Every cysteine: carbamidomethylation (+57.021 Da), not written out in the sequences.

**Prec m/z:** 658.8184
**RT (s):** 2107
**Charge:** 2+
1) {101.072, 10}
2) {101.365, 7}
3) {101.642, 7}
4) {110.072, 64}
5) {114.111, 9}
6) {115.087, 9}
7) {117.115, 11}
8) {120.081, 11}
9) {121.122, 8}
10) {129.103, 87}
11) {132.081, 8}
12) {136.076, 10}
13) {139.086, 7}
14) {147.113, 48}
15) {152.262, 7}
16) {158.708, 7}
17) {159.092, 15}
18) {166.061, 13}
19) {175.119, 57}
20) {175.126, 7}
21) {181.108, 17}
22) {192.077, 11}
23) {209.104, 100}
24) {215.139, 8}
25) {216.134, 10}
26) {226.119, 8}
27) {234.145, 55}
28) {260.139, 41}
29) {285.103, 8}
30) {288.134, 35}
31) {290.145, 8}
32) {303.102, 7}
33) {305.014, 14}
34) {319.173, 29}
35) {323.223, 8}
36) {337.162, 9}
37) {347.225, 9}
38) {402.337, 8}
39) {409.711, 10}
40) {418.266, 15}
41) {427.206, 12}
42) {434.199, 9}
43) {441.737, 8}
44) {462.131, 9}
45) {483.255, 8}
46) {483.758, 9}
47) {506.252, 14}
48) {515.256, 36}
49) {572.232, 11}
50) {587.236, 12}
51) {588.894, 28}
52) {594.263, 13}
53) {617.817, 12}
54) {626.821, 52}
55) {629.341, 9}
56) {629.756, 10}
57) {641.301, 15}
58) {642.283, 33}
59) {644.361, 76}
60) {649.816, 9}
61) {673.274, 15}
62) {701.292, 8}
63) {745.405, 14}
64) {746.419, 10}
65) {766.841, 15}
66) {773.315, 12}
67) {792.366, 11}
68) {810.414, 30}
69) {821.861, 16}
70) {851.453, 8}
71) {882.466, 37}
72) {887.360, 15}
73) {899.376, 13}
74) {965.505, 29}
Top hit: TWM(+15.99)HTPEALSK
Probability: 0.99
Runners-up: none in contention
Monoisotopic mass: 1315.6231 Da
Error: -0.6 ppm
Share of listed intensity explained: 50%
Bonds covered: 8 of 10
Source protein: PTB domain-containing engulfment adapter protein 1 (GULP1, Q9UBP9)
Residues: 12-22
Neutral mass: 1315.622 Da
Stretches of unproven order: T1-W2, P6-E7
Peaks accounted for: 147.11: y1, 234.15: y2, 347.23: y3, 418.27: y4, 644.36: y6, 745.41: y7, 882.47: y8, 441.74: y8^2, 515.26: y9^2, 288.13: b2, 572.23: b4, 673.27: b5, 899.38: b7, 129.10: y1-H2O, 216.13: y2-H2O, 965.51: y9-CH4SO, 483.26: y9-CH4SO^2, 506.25: y9-H2O^2, 260.14: a2, 626.82: prec-CH4SO^2, 649.82: prec-H2O^2, 110.07: imm H, 159.09: imm W, 483.76: y9-CH4SO^2 M+1

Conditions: The sample under study is from Homo sapiens. Sample details: material: kidney tissue; method: LC-MS/MS, Q Exactive HF. Proteolytic enzyme: trypsin. Ions fragmented via HCD.